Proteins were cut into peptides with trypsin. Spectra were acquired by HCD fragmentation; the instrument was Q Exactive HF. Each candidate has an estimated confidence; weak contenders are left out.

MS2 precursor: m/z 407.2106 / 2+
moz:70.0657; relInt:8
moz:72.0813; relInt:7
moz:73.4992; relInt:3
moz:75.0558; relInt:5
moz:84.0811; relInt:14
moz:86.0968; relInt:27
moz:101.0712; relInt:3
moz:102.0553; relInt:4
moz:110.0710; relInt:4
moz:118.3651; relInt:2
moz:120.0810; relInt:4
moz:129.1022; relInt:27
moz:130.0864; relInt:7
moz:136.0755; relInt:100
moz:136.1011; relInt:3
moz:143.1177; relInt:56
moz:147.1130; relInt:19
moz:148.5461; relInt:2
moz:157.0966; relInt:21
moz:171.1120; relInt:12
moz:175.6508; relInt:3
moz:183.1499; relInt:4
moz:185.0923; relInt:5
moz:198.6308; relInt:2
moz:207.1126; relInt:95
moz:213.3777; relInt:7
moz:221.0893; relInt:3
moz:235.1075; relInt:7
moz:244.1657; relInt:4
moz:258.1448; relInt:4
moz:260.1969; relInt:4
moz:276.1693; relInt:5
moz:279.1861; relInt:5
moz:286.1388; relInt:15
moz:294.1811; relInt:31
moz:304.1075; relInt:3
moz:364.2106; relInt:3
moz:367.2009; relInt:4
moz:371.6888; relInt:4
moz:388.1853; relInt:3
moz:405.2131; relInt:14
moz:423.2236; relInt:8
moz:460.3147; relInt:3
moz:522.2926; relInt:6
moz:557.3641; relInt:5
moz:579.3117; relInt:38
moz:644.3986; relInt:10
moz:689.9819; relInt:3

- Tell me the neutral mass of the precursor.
  812.407 Da, obtained as 2 × (m/z − 1.00728).

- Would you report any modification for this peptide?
  The answer is no.

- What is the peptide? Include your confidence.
  AYGVEFK
Conf.: confident, 99%
Also possible: none

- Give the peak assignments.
  147.1130: y1, 294.1811: y2, 423.2236: y3, 522.2926: y4, 579.3117: y5, 371.6888: y6++, 235.1075: b2, 129.1022: y1-H2O, 130.0864: y1-NH3, 276.1693: y2-H2O, 405.2131: y3-H2O, 207.1126: a2, 157.0966: int GV, 286.1388: int GVE, 72.0813: imm V, 84.0811: imm K-NH3, 102.0553: imm E, 120.0810: imm F, 136.0755: imm Y

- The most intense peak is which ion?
  The m/z 136.0755 peak is imm Y, meaning the immonium ion of tyrosine.